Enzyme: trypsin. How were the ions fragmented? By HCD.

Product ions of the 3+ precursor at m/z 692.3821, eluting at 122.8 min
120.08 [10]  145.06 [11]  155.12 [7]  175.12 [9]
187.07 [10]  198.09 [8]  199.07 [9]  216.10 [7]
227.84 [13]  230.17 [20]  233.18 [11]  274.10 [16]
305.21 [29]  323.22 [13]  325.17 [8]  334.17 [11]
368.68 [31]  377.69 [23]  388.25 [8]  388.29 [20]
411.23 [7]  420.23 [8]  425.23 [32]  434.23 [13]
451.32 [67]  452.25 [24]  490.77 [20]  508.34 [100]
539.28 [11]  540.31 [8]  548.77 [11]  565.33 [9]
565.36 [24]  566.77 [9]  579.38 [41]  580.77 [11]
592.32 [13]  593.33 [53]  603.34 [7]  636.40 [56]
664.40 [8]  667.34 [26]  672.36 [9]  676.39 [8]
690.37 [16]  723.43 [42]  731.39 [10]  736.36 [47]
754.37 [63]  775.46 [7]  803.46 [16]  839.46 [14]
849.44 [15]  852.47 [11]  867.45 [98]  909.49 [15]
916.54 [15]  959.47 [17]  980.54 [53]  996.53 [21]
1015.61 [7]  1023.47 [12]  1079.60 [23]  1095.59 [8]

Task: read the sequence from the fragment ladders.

With m/z 692.3821 and charge 3+, the precursor has a neutral mass of 2074.124 Da.

Reading the y ions from the C-terminus, with water plus a proton (19.018) as the start:
y1 451.32: +432.30 = K(+304.21)
y2 508.34: +57.02 = G
y3 579.38: +71.04 = A
y4 636.40: +57.02 = G
y5 723.43: +87.03 = S
y6 852.47: +129.04 = E
y7 909.49: +57.02 = G
y8 996.53: +87.04 = S
y9 1095.59: +99.06 = V
The whole peptide (MH+) lies 979.54 above the last y ion, matching residues not identified by this step

b ions in order from the N-terminus, measured from a proton (1.007):
b1 452.25: +451.24 = M(+15.99) with the terminal +304.21
b2 539.28: +87.03 = S
b3 667.34: +128.06 = Q
b4 754.37: +87.03 = S
b5 867.45: +113.08 = L/I
b6 980.54: +113.09 = L/I
b7 1079.60: +99.06 = V

(tmtpro)-M(ox)SQSIIVSGESGAGK(tmtpro), calculated mass 2074.123 Da, is the peptide that was matched. The ladders do not distinguish L from I.

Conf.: 99%
Matched peaks: [(145.06, "int SG"), (187.07, "int GE"), (198.09, "int SQ-H2O"), (216.10, "int SQ"), (274.10, "int SGE"), (305.21, "cleaved tag"), (451.32, "y1"), (452.25, "b1"), (508.34, "y2"), (539.28, "b2"), (579.38, "y3"), (603.34, "b3-CH4SO"), (636.40, "y4"), (667.34, "b3"), (690.37, "b4-CH4SO"), (723.43, "y5"), (736.36, "b4-H2O"), (754.37, "b4"), (803.46, "b5-CH4SO"), (839.46, "a5"), (849.44, "b5-H2O"), (852.47, "y6"), (867.45, "b5"), (909.49, "y7"), (916.54, "b6-CH4SO"), (980.54, "b6"), (996.53, "y8"), (1015.61, "b7-CH4SO"), (1079.60, "b7"), (1095.59, "y9")]